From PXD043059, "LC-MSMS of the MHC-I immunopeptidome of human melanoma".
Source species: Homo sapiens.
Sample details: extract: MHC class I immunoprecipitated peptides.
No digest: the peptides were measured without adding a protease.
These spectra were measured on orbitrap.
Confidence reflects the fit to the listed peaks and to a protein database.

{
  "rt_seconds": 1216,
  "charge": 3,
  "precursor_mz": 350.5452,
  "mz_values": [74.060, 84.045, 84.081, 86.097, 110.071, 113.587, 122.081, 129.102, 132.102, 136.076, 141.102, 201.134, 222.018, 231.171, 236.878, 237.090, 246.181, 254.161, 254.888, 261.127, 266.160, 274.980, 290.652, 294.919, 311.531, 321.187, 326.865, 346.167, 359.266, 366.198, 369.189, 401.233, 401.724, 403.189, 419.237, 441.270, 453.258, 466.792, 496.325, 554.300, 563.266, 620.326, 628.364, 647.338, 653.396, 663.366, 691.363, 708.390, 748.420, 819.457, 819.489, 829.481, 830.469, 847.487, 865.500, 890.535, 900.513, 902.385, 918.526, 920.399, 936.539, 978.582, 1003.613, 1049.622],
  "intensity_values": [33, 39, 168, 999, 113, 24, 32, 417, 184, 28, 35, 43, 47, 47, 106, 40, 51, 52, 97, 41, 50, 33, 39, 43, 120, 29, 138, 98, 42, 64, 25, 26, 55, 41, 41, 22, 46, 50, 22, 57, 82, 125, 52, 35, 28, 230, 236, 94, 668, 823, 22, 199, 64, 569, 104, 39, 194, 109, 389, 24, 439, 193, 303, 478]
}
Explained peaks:
m/z 132.102: y1 +I
m/z 231.171: y2 +V
m/z 359.266: y3 +K
m/z 496.325: y4 +H
m/z 441.270: y7^2 +RQT
m/z 978.582: y8 +P
m/z 326.865: y8^3
m/z 453.258: b4
m/z 554.300: b5 +T
m/z 691.363: b6 +H
m/z 819.457: b7 +K
m/z 918.526: b8 +V
m/z 401.233: b7-18^2
m/z 401.724: b7-17^2
m/z 900.513: b8-18
m/z 141.102: a2
m/z 663.366: a6
m/z 890.535: a8
m/z 1049.622: prec
m/z 620.326: int. PRQTH
m/z 748.420: int. PRQTHK
m/z 74.060: imm T
m/z 84.045: imm Q-17
m/z 84.081: imm K-17
m/z 86.097: imm L/I
m/z 110.071: imm H
Putative IDs:
* APRQTHKVI - almost certain
Elemental formula: C46H80N16O12
Calculated mass: 1048.6142 Da
Mass error: -0.4 ppm
Intensity explained: 59%
From protein: Guanidinoacetate N-methyltransferase (GAMT, Q14353)
Organism: Homo sapiens